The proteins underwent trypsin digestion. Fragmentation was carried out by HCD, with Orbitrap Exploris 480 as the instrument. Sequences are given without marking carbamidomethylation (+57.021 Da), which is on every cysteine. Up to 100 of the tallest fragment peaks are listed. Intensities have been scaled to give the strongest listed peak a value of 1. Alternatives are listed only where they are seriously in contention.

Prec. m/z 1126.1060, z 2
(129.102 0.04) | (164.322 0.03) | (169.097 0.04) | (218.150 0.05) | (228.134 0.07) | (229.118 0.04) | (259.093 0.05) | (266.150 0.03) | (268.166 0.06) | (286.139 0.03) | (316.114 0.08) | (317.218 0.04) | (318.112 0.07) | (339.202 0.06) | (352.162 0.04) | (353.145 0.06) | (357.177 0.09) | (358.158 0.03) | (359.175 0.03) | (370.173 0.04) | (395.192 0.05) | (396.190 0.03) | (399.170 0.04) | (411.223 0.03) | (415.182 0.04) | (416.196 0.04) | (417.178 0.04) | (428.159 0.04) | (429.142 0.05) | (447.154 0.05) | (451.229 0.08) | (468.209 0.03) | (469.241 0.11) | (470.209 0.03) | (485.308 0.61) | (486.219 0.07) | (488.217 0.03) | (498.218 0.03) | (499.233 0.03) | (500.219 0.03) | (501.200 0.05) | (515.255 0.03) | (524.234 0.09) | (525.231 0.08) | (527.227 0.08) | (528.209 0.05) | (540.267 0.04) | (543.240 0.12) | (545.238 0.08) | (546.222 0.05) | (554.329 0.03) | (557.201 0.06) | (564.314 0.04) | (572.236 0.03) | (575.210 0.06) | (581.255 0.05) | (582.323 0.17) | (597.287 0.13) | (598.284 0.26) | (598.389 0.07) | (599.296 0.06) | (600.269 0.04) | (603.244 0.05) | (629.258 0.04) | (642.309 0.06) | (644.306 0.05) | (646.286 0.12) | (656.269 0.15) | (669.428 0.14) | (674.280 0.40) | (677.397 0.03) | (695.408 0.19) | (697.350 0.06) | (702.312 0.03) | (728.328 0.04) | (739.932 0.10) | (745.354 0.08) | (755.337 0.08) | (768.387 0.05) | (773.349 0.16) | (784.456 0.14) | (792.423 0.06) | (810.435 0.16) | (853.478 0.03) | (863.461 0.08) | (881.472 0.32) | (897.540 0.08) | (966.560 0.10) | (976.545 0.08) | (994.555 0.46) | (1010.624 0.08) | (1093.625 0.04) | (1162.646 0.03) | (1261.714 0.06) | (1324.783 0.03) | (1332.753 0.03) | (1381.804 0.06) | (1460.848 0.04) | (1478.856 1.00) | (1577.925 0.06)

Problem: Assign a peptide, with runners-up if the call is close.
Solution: AGVEEGMVPGGGTVLIDAIPAVAK 99%

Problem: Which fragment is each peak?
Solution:
y16 1478.856
y5 485.308
b7 674.280
b8 773.349
b7-H2O 656.269
y8 784.456
y7 669.428
a7 646.286
b6 543.240
int. PGGGTV 469.241
y16^2+ 739.932
b4 357.177
a8 745.354
y10 1010.624
int. EEG 316.114
y9 897.540
b6-H2O 525.231
b8-H2O 755.337
b3 228.134
int. EGM 318.112
y6 598.389
b5 486.219
y17 1577.925
int. PAV 268.166
y15 1381.804
int. PAVA 339.202
y2 218.150
int. EEGM 447.154
int. EE 259.093
y1-H2O 129.102
int. PA 169.097
int. GVEE 415.182
y3 317.218
int. PGGGT 370.173
int. VE 229.118
y16-H2O 1460.848
int. EGMV 417.178
int. GVE 286.139
y14 1324.783
b5-H2O 468.209
int. VEE 358.158